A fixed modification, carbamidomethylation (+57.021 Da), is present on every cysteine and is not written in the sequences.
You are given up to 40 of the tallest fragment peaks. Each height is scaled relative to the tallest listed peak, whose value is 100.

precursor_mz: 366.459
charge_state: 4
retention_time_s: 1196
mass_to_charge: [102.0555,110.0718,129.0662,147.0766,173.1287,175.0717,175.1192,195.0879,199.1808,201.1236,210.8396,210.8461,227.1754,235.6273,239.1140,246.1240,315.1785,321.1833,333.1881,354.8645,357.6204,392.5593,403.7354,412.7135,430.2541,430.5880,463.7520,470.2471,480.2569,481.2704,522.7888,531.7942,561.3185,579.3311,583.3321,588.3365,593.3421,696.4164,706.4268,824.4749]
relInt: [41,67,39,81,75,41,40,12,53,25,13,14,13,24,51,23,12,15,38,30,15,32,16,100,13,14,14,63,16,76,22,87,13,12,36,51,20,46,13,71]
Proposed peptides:
#1 SSLITHQLIHTGR (0.99)
Modifications: none
Molecular formula: C63H107N21O19
Monoisotopic mass: 1461.8052 Da
Bond coverage: 10 of 12
Source protein: Zinc finger protein 528 (ZNF528, Q3MIS6)
Location: 366-378
Species: Homo sapiens
Measured neutral mass: 1461.807 Da
Marked peaks: 110.0718 Imm-H, 147.0766 a(2), 173.1287 int(SL-CO), 175.0717 b(2), 175.1192 y(1), 199.1808 int(LI-CO), 201.1236 int(SL), 227.1754 int(LI), 235.6273 y(4)++, 239.1140 int(TH), 315.1785 y(3)-H2O, 321.1833 y(8)+++, 333.1881 y(3), 354.8645 y(9)+++, 392.5593 y(10)+++, 403.7354 y(7)-H2O++, 430.2541 y(11)+++, 430.5880 y(11)+++ M+1, 470.2471 y(4), 480.2569 int(ITHQ), 481.2704 y(8)++, 522.7888 y(9)-H2O++, 531.7942 y(9)++, 579.3311 y(10)-H2O++, 583.3321 y(5), 588.3365 y(10)++, 696.4164 y(6), 824.4749 y(7)

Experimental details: The biological material was derived from Homo sapiens. Experimental condition: strain: U2OS; material: cells; method: Q Exactive HF; fraction: F6. Protein digestion was performed with trypsin. The fragments were produced by HCD.